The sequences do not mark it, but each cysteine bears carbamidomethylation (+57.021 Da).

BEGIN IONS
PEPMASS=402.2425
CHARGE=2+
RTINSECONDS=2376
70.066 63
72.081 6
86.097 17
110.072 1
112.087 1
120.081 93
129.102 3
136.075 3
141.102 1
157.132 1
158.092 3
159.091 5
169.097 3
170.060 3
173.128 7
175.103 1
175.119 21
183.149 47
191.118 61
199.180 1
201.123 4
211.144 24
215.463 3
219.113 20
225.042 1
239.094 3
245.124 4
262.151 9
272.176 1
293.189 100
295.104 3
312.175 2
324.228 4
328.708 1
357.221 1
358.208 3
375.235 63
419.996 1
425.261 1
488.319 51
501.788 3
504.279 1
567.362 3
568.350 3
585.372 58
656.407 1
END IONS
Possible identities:
* FAPLLSR, probability 99%
Modifications: none | Molecular formula: C38H62N10O9 | Intensity explained: 93% | Bonds covered: 6 of 6 | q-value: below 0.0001 | Taxon: Frankia alni | Residues the ladder does not order: none
Annotation: 175.119 -> y1 | 262.151 -> y2 | 375.235 -> y3 | 488.319 -> y4 | 585.372 -> y5 | 293.189 -> y5++ | 656.407 -> y6 | 328.708 -> y6++ | 219.113 -> b2 | 158.092 -> y1-NH3 | 245.124 -> y2-NH3 | 357.221 -> y3-H2O | 358.208 -> y3-NH3 | 567.362 -> y5-H2O | 568.350 -> y5-NH3 | 191.118 -> a2 | 141.102 -> internal AP-CO | 169.097 -> internal AP | 173.128 -> internal LS-CO | 183.149 -> internal PL-CO | 201.123 -> internal LS | 211.144 -> internal PL | 324.228 -> internal PLL | 70.066 -> P immonium | 86.097 -> L/I immonium | 112.087 -> R-NH3 immonium | 120.081 -> F immonium

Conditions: In terms of species, the sample is from Frankia alni ACN14a. Experimental condition: strain: ACN14a. Digest: trypsin. Measured on Q Exactive.